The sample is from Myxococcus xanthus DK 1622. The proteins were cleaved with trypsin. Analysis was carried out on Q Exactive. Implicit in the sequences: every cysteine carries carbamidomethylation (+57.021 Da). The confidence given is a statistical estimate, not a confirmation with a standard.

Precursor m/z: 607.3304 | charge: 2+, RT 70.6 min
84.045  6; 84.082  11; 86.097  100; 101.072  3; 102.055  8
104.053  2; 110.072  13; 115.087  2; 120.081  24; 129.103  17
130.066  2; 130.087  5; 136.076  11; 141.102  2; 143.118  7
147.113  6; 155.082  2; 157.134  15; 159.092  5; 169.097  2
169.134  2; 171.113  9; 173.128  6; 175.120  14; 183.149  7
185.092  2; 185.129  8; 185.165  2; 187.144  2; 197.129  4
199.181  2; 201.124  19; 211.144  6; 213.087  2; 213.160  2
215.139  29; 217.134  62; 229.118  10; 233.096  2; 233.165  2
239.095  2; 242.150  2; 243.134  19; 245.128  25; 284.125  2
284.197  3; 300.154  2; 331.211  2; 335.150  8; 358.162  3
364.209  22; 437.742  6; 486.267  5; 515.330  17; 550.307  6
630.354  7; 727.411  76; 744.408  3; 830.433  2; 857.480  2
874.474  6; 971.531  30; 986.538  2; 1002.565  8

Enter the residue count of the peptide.
11 residues in total.

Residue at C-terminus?
Arginine, symbol R.

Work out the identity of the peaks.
{"y1": 175.120, "y3": 331.211, "y5": 515.330, "y6": 630.354, "y7": 727.411, "y7^2+": 364.209, "y8": 874.474, "y8^2+": 437.742, "y9": 971.531, "y9^2+": 486.267, "b2": 243.134, "a2": 215.139, "internal-AL-CO": 157.134, "internal-PD-CO": 185.092, "internal-AL": 185.129, "internal-LV-CO": 185.165, "internal-PD": 213.087, "internal-LV": 213.160, "internal-PF-CO": 217.134, "internal-PF": 245.128, "internal-PDA": 284.125, "internal-ALV": 284.197, "internal-DAL": 300.154, "imm(E-H2O)": 84.045, "imm(L/I)": 86.097, "imm(E)": 102.055, "imm(F)": 120.081}

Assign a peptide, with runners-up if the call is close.
IEPFPDALVGR
Conf.: 99%
Close rivals: none

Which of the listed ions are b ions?
b2.